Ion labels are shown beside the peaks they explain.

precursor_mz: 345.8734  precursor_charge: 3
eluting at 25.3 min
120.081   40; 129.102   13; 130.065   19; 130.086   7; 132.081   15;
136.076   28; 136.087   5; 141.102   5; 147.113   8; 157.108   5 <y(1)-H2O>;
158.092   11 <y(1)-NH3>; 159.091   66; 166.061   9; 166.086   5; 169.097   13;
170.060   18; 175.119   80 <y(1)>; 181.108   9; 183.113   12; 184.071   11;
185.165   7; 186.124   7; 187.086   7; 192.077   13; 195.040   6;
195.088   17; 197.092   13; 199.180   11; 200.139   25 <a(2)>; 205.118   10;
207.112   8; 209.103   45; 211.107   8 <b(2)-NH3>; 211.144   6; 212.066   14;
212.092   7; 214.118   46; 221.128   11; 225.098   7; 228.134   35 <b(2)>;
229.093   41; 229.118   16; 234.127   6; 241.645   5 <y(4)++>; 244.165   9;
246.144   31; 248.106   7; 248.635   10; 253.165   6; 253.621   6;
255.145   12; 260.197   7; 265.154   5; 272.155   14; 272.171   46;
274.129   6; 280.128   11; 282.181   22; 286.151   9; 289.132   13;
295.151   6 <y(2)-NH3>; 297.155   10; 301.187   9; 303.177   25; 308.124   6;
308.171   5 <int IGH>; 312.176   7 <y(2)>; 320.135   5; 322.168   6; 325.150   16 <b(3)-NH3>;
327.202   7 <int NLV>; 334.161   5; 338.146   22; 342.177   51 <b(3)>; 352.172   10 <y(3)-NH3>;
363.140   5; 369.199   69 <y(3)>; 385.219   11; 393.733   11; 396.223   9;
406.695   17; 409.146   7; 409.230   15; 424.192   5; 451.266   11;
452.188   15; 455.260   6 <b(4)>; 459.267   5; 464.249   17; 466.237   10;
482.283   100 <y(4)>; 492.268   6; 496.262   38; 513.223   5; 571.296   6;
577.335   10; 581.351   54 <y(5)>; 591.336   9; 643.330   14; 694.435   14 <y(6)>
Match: INNLVIGHR - secure, 99%
Chemical formula: C45H78N16O12
Calculated mass: 1034.5985 Da
Precursor mass error: -0.1 ppm
Matched intensity: 32%
Cleavages seen: 7 of 8
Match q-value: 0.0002
Species: Saccharomyces cerevisiae
Precursor neutral mass: 1034.598 Da

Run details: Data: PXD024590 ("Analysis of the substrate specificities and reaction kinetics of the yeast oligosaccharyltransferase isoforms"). Organism(s): Saccharomyces cerevisiae. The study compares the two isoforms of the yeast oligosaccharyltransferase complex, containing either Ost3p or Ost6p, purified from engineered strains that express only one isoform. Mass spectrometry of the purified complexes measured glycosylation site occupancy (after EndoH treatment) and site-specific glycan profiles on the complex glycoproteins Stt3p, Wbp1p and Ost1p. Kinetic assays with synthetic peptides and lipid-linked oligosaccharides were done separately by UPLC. Protease for the digest: trypsin. MS instrument: Q Exactive | fragmentation: HCD.